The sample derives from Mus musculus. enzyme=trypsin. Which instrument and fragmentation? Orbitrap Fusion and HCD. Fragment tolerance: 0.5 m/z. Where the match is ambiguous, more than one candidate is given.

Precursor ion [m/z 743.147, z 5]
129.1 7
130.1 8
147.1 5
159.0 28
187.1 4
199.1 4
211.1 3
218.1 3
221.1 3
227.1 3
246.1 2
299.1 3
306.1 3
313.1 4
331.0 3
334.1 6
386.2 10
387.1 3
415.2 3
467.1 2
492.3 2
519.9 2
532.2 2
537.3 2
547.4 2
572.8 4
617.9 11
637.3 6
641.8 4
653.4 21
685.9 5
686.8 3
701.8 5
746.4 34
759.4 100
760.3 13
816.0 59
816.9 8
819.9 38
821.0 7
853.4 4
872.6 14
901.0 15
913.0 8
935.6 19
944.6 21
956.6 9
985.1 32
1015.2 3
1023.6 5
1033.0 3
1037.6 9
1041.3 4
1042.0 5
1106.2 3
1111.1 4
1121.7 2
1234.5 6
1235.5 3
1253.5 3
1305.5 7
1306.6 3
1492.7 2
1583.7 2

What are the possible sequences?
  REEFRPEAEEEDIIGSWFWAGDEDRFEPAAK, 99%

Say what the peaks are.
b12²⁺ = 759.4, b13²⁺ = 816.0, y14²⁺ = 819.9, y13²⁺ = 746.4, y17²⁺ = 985.1, immonium W = 159.0, b16²⁺ or b7 = 944.6, y12²⁺ = 653.4, b16-H2O²⁺ = 935.6, b15²⁺ = 901.0, b14²⁺ = 872.6, y11²⁺ = 617.9, y4 = 386.2, b17²⁺ = 1037.6, y16²⁺ = 956.6, y15²⁺ = 913.0, y1-NH3 = 130.1, y12 = 1305.5, b10²⁺ = 637.3, y11 = 1234.5, y1 = 147.1, b11²⁺ = 701.8, b9²⁺ = 572.8, b18²⁺ = 1111.1, y12 13C = 1306.6, y11 13C = 1235.5, y2 = 218.1, b3 = 415.2